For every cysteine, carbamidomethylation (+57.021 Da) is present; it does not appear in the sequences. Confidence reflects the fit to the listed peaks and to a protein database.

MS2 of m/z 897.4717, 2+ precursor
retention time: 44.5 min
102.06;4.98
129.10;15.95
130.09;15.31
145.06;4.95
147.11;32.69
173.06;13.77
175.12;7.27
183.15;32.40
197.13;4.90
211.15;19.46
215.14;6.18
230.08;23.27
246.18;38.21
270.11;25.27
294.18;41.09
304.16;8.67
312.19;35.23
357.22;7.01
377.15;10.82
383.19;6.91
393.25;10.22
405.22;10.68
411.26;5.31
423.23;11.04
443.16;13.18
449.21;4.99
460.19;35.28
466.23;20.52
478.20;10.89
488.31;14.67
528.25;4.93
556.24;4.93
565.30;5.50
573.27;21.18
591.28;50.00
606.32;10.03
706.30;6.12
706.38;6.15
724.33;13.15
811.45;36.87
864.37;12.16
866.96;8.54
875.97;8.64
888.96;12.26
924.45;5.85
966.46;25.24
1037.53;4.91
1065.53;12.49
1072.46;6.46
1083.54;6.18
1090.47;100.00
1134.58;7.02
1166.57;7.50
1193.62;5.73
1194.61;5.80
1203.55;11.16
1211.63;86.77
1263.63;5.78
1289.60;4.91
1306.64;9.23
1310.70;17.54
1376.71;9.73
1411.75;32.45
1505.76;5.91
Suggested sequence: [+43.0058]-EPITVPERPEDLEVK [firm, 99%]
Mods: carbamylation on the N-terminus; Chemical formula: C78H128N20O28; Calculated monoisotopic mass: 1792.9207 Da; Error: +4.5 ppm; Source protein: Titin (TTN, Q8WZ42); Taxon: Homo sapiens; Order not fixed by the main ion series: P6-D11, L12-E13
Ion assignments: 1211.63 y10, 294.18 internal PIT-18, 246.18 y2, 811.45 y14^2, 312.19 internal PIT, 147.11 y1, 1411.75 y12, 270.11 b2, 466.23 b4-18, 1310.70 y11, 129.10 y1-18, 130.09 y1-17, 488.31 y4, 173.06 b1, 724.33 internal PERPED, 888.96 p-17^2, 606.32 y10^2, 1306.64 b11, 357.22 y3-18, 383.19 b3, 706.38 y12^2, 1194.61 y10-17, 1193.62 y10-18, 565.30 b5-18, 411.26 internal PITV, 102.06 E immonium, 145.06 a1, 1289.60 b11-17

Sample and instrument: The sample is from Homo sapiens. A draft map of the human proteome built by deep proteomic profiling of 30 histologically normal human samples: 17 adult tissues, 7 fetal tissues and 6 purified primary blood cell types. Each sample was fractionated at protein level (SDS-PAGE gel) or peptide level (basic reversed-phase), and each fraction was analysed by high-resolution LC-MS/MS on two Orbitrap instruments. Recorded for this sample: clinical group: histologically normal; time: adult; material: heart; extract: basic reversed-phase peptide fractionation; method: basic reversed-phase fractionation, LTQ Orbitrap Velos; fraction: 24. Protein digestion was performed with trypsin. Dissociation method: HCD.